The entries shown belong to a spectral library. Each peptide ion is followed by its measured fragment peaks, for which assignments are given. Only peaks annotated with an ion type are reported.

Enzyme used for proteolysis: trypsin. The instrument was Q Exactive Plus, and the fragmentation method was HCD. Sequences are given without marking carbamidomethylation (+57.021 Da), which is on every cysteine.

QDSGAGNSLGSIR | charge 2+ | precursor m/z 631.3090
(87.0556,6.6) imm. N
(101.0710,37.7) a1
(112.0872,12.1) imm. R-NH3
(158.0922,15.5) y1-NH3
(175.1187,100.0) y1
(216.0977,12.9) a2
(226.0824,20.9) b2-H2O
(227.0657,21.4) b2-NH3
(244.0925,19.9) b2
(314.0986,5.9) b3-NH3
(371.1163,24.1) b4-NH3
(432.2615,24.4) y4
(545.3401,13.7) y5
(622.3004,27.2) parent-H2O++
(746.4111,6.4) y7
(786.4078,13.6) y8-NH3
(803.4367,46.7) y8
(874.4664,7.2) y9
(931.4908,16.3) y10
(1018.5302,29.3) y11
(1133.5504,7.1) y12
Estimated confidence: 0.99

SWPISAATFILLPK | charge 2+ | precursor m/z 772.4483
(120.0807,78.3) imm. F
(129.1021,33.5) y1-H2O
(130.0860,11.5) y1-NH3
(147.1125,33.0) y1
(159.0912,86.0) imm. W
(226.1546,19.1) y2-H2O
(244.1650,100.0) y2
(246.1231,84.7) a2
(274.1179,62.7) b2
(280.1656,14.9) internal-PIS-H2O
(298.1756,26.6) internal-PIS
(357.2501,13.5) y3
(371.1691,11.1) b3
(433.2438,8.0) internal-ATFI
(470.3316,8.6) y4
(831.5292,8.2) y7
(1060.6359,25.6) y10
(1270.7648,7.7) y12
Estimated confidence: 0.99

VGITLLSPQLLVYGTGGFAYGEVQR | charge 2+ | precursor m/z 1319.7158
(254.1481,9.3) internal-GIT-H2O
(270.1808,33.1) b3
(272.1603,9.8) internal-GIT
(310.2122,14.2) internal-ITL-H2O
(313.1512,11.7) internal-SPQ
(328.2223,33.1) internal-ITL
(339.2020,100.0) internal-PQL
(353.2188,86.1) b4-H2O
(371.2287,69.8) b4
(385.2446,37.7) internal-GITL
(402.2449,39.3) y3
(426.2342,15.9) internal-LSPQ
(452.2867,39.2) internal-PQLL
(456.3174,32.1) a5
(466.3022,48.8) b5-H2O
(484.3119,57.0) b5
(588.3082,25.6) y5
(751.3751,15.1) y6
(822.4142,11.5) y7
(1083.5258,11.2) y10
(1241.5919,72.4) y12
(1404.6389,69.0) y13
(1503.7164,40.1) y14
(1616.8152,38.2) y15
(1954.9862,67.4) y18
(1955.9980,96.7) y18 M+1
(2042.0332,35.9) y19
Estimated confidence: 0.99